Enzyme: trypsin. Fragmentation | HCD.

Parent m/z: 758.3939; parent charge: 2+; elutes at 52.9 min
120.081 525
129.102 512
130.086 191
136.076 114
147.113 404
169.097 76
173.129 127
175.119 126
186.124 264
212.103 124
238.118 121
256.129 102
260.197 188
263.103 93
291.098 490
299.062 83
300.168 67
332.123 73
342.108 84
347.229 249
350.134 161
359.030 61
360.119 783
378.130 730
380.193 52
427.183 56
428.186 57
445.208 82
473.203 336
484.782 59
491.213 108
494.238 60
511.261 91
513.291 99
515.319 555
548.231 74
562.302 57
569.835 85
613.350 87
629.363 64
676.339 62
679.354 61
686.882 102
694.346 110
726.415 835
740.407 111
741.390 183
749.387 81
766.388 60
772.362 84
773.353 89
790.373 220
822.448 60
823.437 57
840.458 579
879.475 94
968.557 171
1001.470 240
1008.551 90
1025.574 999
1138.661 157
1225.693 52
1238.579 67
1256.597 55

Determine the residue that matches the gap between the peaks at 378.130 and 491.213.
The residue mass of leucine or isoleucine (L/I) is 113.084, which matches the gap of 113.083.

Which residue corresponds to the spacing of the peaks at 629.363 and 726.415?
Spacing 97.052 -> proline (P), residue mass 97.053.

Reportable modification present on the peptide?
Yes, the peptide has formylation on the N-terminus.

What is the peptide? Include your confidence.
[Formyl]-DFSIGKNPNPASIK
Conf.: fairly confident, 90%
Next best: nothing close

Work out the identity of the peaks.
120.08 → imm. F
129.10 → y1-H2O
130.09 → y1-NH3
147.11 → y1
169.10 → int(PA)
186.12 → int(GK)
212.10 → int(NP)
238.12 → int(PAS-H2O)
256.13 → int(PAS)
260.20 → y2
263.10 → a2
291.10 → b2
300.17 → int(GKN)
347.23 → y3
350.13 → a3
360.12 → b3-H2O
378.13 → b3
380.19 → int(PNPA)
473.20 → b4-H2O
484.78 → y9²⁺
491.21 → b4
513.29 → y10²⁺
515.32 → y5
548.23 → b5
569.84 → y11²⁺
613.35 → y12²⁺
629.36 → y6
686.88 → y13²⁺
726.42 → y7
749.39 → precursor-H2O²⁺
772.36 → b7-H2O
773.35 → b7-NH3
790.37 → b7
822.45 → y8-H2O
823.44 → y8-NH3
840.46 → y8
968.56 → y9
1001.47 → b9
1008.55 → y10-NH3
1025.57 → y10
1138.66 → y11
1225.69 → y12
1238.58 → b12-H2O
1256.60 → b12

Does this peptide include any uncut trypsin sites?
n = 1; after K6.